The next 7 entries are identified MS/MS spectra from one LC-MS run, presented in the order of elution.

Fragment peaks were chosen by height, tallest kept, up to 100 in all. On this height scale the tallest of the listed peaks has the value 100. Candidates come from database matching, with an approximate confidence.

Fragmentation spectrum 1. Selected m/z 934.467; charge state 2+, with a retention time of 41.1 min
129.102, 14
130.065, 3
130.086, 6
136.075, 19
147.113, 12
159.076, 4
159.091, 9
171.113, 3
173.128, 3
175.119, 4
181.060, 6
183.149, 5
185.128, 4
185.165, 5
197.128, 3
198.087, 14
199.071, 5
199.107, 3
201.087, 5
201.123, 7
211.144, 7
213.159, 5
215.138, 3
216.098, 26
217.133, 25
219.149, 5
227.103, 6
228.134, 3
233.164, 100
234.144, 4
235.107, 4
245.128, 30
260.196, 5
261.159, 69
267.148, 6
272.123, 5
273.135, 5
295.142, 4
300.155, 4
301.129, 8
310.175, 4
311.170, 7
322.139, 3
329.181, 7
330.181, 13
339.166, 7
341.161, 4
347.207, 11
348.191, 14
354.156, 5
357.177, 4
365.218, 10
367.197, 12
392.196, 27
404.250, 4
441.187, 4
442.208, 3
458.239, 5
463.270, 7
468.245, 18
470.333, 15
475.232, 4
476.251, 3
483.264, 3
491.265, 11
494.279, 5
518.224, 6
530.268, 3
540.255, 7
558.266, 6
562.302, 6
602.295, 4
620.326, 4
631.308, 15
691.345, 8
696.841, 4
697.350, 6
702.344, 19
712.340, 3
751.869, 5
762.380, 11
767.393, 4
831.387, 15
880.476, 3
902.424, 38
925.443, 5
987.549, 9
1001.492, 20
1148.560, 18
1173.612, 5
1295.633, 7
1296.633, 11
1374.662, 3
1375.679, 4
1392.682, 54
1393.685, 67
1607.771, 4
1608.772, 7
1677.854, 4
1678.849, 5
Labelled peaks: y1 +K = 147.113, y2 +Y = 310.175, y3 +G = 367.197, y4 +T = 468.245, y5 +Y = 631.308, y6 +A = 702.344, y7 +E = 831.387, y8 +A = 902.424, y9 +V = 1001.492, y10 +F = 1148.560, y11 +F = 1295.633, y12 +P = 1392.682, y12^2 = 696.841, y14 +SQ = 1607.771, b2 +FL = 261.159, b3 +S = 348.191, b4 +Q = 476.251, y1-H2O = 129.102, y1-NH3 = 130.086, y12-H2O = 1374.662, y13-H2O^2 = 751.869, b3-H2O = 330.181, b4-H2O = 458.239, a2 = 233.164, internal TG = 159.076, internal VA = 171.113, internal LS-CO = 173.128, internal SQ-H2O = 198.087, internal AE = 201.087, internal LS = 201.123, internal SQ = 216.098, internal PF-CO = 217.133, internal AY = 235.107, internal PF = 245.128, internal FF-CO = 267.148, internal AEA = 272.123, internal FF = 295.142, internal VAE = 300.155, internal LSQ-H2O = 311.170, internal YTG = 322.139, internal LSQ = 329.181, internal PFF = 392.196, internal PFFV = 491.265, internal PFFVA = 562.302, internal PFFVAE = 691.345, Imm-Y = 136.075, y11 M+1 = 1296.633, y12 M+1 = 1393.685, y14 M+1 = 1608.772
Sequence: FLSQPFFVAEAYTGYK, 99%
Molecular formula: C92H126N18O24; Intensity explained: 74%; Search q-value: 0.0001; Species: Acetivibrio thermocellus

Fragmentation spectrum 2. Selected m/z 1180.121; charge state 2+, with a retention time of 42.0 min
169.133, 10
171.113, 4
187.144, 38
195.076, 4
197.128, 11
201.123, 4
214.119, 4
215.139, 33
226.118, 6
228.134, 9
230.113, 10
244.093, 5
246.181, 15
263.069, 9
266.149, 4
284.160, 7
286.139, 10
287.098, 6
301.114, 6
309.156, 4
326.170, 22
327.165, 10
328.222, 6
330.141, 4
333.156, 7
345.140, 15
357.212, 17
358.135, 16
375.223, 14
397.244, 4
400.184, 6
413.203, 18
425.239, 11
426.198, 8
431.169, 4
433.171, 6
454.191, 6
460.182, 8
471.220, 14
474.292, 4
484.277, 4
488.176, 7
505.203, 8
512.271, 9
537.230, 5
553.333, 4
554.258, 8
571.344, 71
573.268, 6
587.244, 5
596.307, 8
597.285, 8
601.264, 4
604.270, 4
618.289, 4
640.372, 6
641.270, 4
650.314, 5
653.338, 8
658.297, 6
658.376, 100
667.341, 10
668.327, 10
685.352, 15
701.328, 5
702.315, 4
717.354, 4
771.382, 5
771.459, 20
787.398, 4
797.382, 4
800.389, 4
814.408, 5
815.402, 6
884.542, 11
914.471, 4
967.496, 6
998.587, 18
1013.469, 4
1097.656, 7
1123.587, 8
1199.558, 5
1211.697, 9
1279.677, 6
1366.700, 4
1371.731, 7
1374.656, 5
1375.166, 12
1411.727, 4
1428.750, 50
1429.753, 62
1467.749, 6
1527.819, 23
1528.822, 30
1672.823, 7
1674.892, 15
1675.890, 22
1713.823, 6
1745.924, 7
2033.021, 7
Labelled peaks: y2 +VK = 246.181, y3 +E = 375.223, y4 +V = 474.292, y5 +P = 571.344, y6 +S = 658.376, y7 +I = 771.459, y8 +L = 884.542, y9 +N = 998.587, y10 +V = 1097.656, y11 +N = 1211.697, y12 +C[+57.0215] = 1371.731, y13 +G = 1428.750, y14 +V = 1527.819, y15 +F = 1674.892, y16 +A = 1745.924, b2 +TI = 215.139, b3 +I = 328.222, b7 = 685.352, y3-H2O = 357.212, y5-H2O = 553.333, y6-H2O = 640.372, y13-NH3 = 1411.727, b2-H2O = 197.128, b6-H2O = 596.307, b6-NH3 = 597.285, b7-H2O = 667.341, b7-NH3 = 668.327, b8-H2O = 814.408, a2 = 187.144, internal IG = 171.113, internal IS = 201.123, internal NV = 214.119, internal NL = 228.134, internal SPV-H2O = 266.149, internal SPV = 284.160, internal IGD = 286.139, internal GDN = 287.098, internal DNA = 301.114, internal PVE = 326.170, internal NAF = 333.156, internal GDNA = 358.135, internal ISPV = 397.244, internal IGDN = 400.184, internal SPVE = 413.203, internal PVEV = 425.239, internal VGC[+57.0215]N = 431.169, y13 M+1 = 1429.753, y14 M+1 = 1528.822, y15 M+1 = 1675.890
Sequence: TIIGDNAFVGC[+57.0215]NVNLISPVEVK, 99%
Molecular formula: C104H171N27O33S; Intensity explained: 71%; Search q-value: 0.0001; Species: Acetivibrio thermocellus

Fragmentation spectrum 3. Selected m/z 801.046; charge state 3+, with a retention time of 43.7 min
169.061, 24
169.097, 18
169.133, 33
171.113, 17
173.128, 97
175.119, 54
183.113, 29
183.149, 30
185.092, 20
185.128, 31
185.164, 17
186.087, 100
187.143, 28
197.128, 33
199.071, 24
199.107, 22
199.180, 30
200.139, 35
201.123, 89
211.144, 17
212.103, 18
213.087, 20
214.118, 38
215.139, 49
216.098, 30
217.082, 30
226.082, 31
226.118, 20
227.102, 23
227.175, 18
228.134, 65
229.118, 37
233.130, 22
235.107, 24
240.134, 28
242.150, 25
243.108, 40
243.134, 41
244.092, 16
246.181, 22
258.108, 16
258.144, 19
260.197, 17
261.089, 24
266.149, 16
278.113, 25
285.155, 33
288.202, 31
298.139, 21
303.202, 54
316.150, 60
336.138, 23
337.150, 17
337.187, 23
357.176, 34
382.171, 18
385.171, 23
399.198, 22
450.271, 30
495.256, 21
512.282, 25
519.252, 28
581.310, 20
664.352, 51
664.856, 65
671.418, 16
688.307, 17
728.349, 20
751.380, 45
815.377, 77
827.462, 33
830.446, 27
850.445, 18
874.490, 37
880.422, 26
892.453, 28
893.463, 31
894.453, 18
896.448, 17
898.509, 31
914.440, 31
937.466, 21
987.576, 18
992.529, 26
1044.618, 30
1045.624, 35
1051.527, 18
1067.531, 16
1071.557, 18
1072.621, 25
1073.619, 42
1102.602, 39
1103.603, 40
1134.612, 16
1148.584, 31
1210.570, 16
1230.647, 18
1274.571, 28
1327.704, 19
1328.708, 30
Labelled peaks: y2 +VK = 246.181, y3 +G = 303.202, y4 +F = 450.271, y5 +M = 581.310, y6 +M[+15.9949] = 728.349, y7 +S = 815.377, y8 +V = 914.440, y12 = 1274.571, b2 +AN = 186.087, b3 +V = 285.155, b4 +N = 399.198, b5 +I = 512.282, y6-CH4SO = 664.352, y7-CH4SO = 751.380, y8-CH4SO = 850.445, y12-CH4SO = 1210.570, b2-NH3 = 169.061, b4-NH3 = 382.171, b5-NH3 = 495.256
Sequence: ANVNIEMINQGSSEVSM[+15.9949]MFGVK, 95%
Molecular formula: C100H165N27O35S3; Intensity explained: 22%; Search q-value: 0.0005; Species: Acetivibrio thermocellus

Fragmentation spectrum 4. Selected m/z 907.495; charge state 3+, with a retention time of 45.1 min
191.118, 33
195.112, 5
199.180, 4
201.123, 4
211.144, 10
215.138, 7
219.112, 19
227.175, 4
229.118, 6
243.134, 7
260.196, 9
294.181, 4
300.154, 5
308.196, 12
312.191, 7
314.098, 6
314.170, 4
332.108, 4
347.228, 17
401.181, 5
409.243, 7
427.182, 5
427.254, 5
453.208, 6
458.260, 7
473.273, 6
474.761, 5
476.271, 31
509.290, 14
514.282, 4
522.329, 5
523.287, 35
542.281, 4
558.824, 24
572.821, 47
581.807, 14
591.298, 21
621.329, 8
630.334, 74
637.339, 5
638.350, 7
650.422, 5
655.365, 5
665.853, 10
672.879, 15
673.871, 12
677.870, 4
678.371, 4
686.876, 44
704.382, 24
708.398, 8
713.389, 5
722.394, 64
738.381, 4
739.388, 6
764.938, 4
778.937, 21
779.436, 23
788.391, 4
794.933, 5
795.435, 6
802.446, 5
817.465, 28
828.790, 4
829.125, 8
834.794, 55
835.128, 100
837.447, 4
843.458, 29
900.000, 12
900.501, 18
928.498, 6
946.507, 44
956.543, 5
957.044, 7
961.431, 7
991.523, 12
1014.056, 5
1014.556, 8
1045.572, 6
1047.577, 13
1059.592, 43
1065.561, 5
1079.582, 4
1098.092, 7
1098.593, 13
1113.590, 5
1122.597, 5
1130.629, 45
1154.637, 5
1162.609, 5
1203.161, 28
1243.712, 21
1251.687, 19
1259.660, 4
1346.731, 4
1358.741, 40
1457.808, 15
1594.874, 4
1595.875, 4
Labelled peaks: y2 +IK = 260.196, y3 +S = 347.228, y4 +E = 476.271, y5 +D = 591.298, y6 +L = 704.382, y7 +I = 817.465, y8 +E = 946.507, y9 +I = 1059.592, y10 +A = 1130.629, y11 +I = 1243.712, y12 +D = 1358.741, y13 +V = 1457.808, y14 +H = 1594.874, y18^2 = 1047.577, y19^2 +T = 1098.092, y20^2 +L = 1154.637, y21^2 +P = 1203.161, y21^3 = 802.446, y22^2 +P = 1251.687, y22^3 = 834.794, b2 +FA = 219.112, b13^2 = 739.388, y4-H2O = 458.260, y8-H2O = 928.498, a2 = 191.118, internal PLT-H2O = 294.181, internal DIA = 300.154, internal PPL = 308.196, internal PLT = 312.191, internal DES-H2O = 314.098, internal AIE = 314.170, internal DES = 332.108, internal PPLT = 409.243, internal IAIE = 427.254, internal PPLTL = 522.329, internal PPLTLK = 650.422, y22^3 M+1 = 835.128, y19^2 M+1 = 1098.593, y14 M+1 = 1595.875
Sequence: FAPPLTLKEEHVDIAIEILDESIK, 99%
Molecular formula: C125H202N28O39; Intensity explained: 51%; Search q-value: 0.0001; Species: Coprothermobacter proteolyticus

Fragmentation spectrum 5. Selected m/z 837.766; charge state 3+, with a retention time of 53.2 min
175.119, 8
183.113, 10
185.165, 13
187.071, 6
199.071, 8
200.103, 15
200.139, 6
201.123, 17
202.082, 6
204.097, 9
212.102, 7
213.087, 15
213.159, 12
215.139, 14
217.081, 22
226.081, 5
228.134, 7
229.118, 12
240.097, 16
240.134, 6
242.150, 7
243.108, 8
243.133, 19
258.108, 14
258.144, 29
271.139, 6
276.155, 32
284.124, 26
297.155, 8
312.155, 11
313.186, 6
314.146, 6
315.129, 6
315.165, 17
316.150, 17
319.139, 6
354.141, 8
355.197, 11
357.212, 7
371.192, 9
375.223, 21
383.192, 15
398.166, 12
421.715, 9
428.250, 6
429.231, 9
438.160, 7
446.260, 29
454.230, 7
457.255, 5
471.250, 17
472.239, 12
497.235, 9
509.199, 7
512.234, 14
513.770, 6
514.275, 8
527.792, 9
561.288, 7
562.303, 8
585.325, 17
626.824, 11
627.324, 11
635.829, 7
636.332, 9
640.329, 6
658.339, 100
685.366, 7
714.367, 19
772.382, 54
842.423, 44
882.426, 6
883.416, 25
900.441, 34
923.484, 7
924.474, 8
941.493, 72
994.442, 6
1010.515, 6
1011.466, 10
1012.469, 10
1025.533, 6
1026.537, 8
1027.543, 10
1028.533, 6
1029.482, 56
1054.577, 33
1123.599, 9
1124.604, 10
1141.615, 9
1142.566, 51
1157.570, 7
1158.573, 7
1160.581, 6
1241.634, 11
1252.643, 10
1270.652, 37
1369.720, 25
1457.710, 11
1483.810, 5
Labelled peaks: y2 +EK = 276.155, y3 +V = 375.223, y4 +A = 446.260, y5 +D = 561.288, y6 +P = 658.339, y7 +N = 772.382, y8 +Q = 900.441, y9 +E = 1029.482, y10 +L = 1142.566, y11 +V = 1241.634, y13 +SE = 1457.710, b3 +KDL = 357.212, b4 +D = 472.239, b5 +L = 585.325, b6 +E = 714.367, b7 +Q = 842.423, b7^2 = 421.715, b8 +V = 941.493, b8^2 = 471.250, b9 +I = 1054.577, b9^2 = 527.792, b10 +S = 1141.615, b11 +E = 1270.652, b11^2 = 635.829, b12 +V = 1369.720, b12^2 = 685.366, y2-H2O = 258.144, y4-H2O = 428.250, y4-NH3 = 429.231, y6-H2O = 640.329, y8-H2O = 882.426, y8-NH3 = 883.416, y9-H2O = 1011.466, b4-H2O = 454.230, b8-H2O = 923.484, b8-NH3 = 924.474, b10-H2O = 1123.599, b10-H2O^2 = 562.303, b11-H2O = 1252.643, b11-H2O^2 = 626.824, internal IS-H2O = 183.113, internal VI-CO = 185.165, internal DA = 187.071, internal SE-H2O = 199.071, internal QV-CO = 200.139, internal IS = 201.123, internal NP = 212.102, internal PD = 213.087, internal VI = 213.159, internal LE-CO = 215.139, internal SE = 217.081, internal QV = 228.134, internal DL = 229.118, internal EQ-H2O = 240.097, internal QN = 243.108, internal LE = 243.133, internal EQ = 258.108, internal PDA = 284.124, internal SEV = 316.150, internal LEQ = 371.192, internal PDAV = 383.192, internal NPDA = 398.166, internal PDAVE = 512.234, b11-H2O^2 M+1 = 627.324, b11^2 M+1 = 636.332, y9-H2O M+1 = 1012.469, b10-H2O M+1 = 1124.604
Sequence: KDLDLEQVISEVLEQNPDAVEK, 99%
Molecular formula: C108H179N27O41; Intensity explained: 83%; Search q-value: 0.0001; Species: Coprothermobacter proteolyticus

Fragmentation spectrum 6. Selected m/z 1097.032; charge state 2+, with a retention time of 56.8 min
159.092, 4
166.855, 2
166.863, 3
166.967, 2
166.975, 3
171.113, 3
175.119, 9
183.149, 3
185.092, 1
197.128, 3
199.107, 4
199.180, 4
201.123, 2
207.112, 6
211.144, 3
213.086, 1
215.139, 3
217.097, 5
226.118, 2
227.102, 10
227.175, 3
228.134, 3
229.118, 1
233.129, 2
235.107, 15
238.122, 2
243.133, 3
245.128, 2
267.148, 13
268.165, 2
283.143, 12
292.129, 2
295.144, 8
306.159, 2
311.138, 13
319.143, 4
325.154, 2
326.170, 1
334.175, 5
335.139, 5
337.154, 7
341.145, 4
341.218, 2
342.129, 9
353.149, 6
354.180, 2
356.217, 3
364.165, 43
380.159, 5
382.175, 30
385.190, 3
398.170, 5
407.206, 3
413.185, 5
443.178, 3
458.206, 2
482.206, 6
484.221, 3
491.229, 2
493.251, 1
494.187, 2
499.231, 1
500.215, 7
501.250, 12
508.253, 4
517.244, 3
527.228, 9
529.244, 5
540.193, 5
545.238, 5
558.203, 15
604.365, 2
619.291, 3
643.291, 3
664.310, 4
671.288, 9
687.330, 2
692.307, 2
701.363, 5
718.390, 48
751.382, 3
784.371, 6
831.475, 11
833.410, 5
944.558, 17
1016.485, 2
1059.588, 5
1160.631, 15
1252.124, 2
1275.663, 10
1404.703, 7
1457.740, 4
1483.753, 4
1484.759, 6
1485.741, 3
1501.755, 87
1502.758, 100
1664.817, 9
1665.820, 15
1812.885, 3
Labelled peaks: y1 +R = 175.119, y2 +M = 306.159, y3 +T = 407.206, y4 +T = 508.253, y6 +PL = 718.390, y7 +I = 831.475, y8 +I = 944.558, y9 +D = 1059.588, y10 +T = 1160.631, y11 +D = 1275.663, y12 +E = 1404.703, y13 +P = 1501.755, y13^2 = 751.382, y14 +Y = 1664.817, b2 +FS = 235.107, b3 +F = 382.175, b4 +F = 529.244, b5 +Y = 692.307, y4-NH3 = 491.229, y6-NH3 = 701.363, y13-H2O = 1483.753, b2-H2O = 217.097, b3-H2O = 364.165, a2 = 207.112, a3 = 354.180, a4 = 501.250, a5 = 664.310, internal IP-CO = 183.149, internal LT-H2O = 197.128, internal PE-CO = 199.107, internal II-CO = 199.180, internal DI-CO = 201.123, internal IP = 211.144, internal LT = 215.139, internal PE = 227.102, internal II = 227.175, internal DI = 229.118, internal FF-CO = 267.148, internal FY-CO = 283.143, internal FF = 295.144, internal FY = 311.138, internal PED = 342.129, internal PEDT = 443.178, internal FFY = 458.206, internal SFFY = 545.238, internal PEDTD = 558.203, internal PEDTDI = 671.288, y13-H2O M+1 = 1484.759, y13 M+1 = 1502.758, y14 M+1 = 1665.820
Sequence: FSFFYPEDTDIIPLTTMR, 99%
Molecular formula: C103H149N21O30S; Intensity explained: 79%; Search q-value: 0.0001; Species: Acetivibrio thermocellus

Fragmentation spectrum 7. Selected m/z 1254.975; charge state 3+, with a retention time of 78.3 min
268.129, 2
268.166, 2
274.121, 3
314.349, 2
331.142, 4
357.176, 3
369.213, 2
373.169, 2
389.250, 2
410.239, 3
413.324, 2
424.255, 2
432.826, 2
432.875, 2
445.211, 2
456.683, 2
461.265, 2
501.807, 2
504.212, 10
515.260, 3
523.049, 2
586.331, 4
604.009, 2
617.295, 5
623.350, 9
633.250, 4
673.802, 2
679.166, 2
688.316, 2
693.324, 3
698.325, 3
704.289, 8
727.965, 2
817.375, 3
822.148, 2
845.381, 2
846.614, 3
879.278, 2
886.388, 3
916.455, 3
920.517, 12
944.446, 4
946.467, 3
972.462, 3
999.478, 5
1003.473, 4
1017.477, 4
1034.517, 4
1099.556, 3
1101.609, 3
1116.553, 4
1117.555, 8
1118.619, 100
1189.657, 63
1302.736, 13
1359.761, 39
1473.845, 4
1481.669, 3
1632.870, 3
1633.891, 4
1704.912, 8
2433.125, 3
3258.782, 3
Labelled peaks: y3 +LTR = 389.250, y5 +AY = 623.350, y8 +PTV = 920.517, y10 +PT = 1118.619, y11 +A = 1189.657, y12 +I = 1302.736, y13 +G = 1359.761, y15 +C[+57.0215]L = 1632.870, b4 = 373.169, b5 +M = 504.212, b6 +L = 617.295, b8 +EA = 817.375, b10 +SL = 1017.477, b11 +V = 1116.553, y11-H2O^2 = 586.331, b9-H2O = 886.388, b10-H2O = 999.478, internal LC[+57.0215] = 274.121, internal GLC[+57.0215] = 331.142, internal VGAE = 357.176, internal PTVA = 369.213, internal MLEA = 445.211
Sequence: ISGDMLEASLVAGLC[+57.0215]SVGAEVAC[+57.0215]LGIAPTPTVAYLTR, 90%
Molecular formula: C163H272N42O53S3; Intensity explained: 70%; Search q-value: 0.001; Species: Acetivibrio thermocellus

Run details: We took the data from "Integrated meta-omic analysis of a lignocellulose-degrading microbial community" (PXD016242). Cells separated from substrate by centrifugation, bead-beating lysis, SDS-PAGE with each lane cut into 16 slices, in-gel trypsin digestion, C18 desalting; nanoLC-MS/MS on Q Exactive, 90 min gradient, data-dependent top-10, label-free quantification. The proteins had been digested by trypsin. Recorded with HCD fragmentation (instrument: Q Exactive).